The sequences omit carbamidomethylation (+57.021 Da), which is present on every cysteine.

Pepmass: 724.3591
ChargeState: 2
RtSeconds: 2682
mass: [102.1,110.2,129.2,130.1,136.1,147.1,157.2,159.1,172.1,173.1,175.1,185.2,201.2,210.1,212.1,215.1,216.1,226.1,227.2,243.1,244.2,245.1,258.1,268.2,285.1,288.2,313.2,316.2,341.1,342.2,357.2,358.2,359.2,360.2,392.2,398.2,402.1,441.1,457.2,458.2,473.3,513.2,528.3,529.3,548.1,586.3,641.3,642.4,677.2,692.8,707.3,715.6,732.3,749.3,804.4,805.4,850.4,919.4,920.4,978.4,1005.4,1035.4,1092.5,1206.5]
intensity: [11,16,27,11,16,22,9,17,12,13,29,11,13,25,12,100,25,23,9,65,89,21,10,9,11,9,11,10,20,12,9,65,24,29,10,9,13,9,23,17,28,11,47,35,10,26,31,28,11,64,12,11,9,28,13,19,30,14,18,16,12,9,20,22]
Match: LENGDDYLAVNPK 0.99
Mods: none | Elemental formula: C63H98N16O23 | Error: +3.2 ppm | Neutral mass: 1446.704 Da
Fragment ions: 147.1: y1+ +K, 244.2: y2+ +P, 358.2: y3+ +N, 457.2: y4+ +V, 528.3: y5+ +A, 641.3: y6+ +L, 804.4: y7+ +Y, 919.4: y8+ +D, 243.1: b2+ +LE, 357.2: b3+ +N, 920.4: b8+, 129.2: y1-H2O+, 341.1: y3-NH3+, 215.1: a2+, 226.1: y2-H2O+ or b2-NH3+, 715.6: parent-H2O++, 136.1: imm Y

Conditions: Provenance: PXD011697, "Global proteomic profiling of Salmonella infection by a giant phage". Origin (species): Salmonella phage SPN3US. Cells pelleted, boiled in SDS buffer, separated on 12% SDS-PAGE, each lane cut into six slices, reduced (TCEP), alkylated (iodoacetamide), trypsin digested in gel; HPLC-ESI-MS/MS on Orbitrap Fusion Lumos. Digestion protease: trypsin. Instrument: Orbitrap Fusion Lumos. Fragment m/z values are accurate only to about 0.5.